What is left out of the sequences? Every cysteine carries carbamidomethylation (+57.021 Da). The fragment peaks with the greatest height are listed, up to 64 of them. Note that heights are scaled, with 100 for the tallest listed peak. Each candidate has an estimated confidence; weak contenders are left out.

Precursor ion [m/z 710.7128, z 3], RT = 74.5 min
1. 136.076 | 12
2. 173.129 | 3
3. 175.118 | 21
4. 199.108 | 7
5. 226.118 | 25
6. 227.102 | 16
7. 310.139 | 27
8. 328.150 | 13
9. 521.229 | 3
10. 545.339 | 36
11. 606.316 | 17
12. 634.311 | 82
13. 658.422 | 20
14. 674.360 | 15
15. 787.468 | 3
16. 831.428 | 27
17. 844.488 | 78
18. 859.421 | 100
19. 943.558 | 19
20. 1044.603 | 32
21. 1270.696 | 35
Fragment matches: {"y1": 175.12, "y5": 545.34, "y6": 658.42, "y7": 787.47, "y8": 844.49, "y9": 943.56, "y10": 1044.60, "y12": 1270.70, "b4": 521.23, "b5": 634.31, "b7": 859.42, "a5": 606.32, "a7": 831.43, "int PE-CO": 199.11, "int PQ": 226.12, "int PE": 227.10, "int PET-H2O": 310.14, "int PET": 328.15}
Match: RFCGLPQPETVGQ[+0.9840]LGTVLR with an M+1 precursor (highly likely)
Mods: deamidation on Q13
Molecular formula: C93H153N27O28S
Calculated mass: 2128.1099 Da
Share of listed intensity explained: 95%
Bond coverage: 10 of 18
Neutral mass: 2129.117 Da (M+1 peak)

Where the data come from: Sample origin: Homo sapiens. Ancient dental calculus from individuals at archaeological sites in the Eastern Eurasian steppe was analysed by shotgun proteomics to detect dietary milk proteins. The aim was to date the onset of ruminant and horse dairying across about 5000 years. Conditions of this sample: material: dental calculus; extract: demineralized, SP3 protein extraction. The proteins had been digested by trypsin. Acquired on Q Exactive.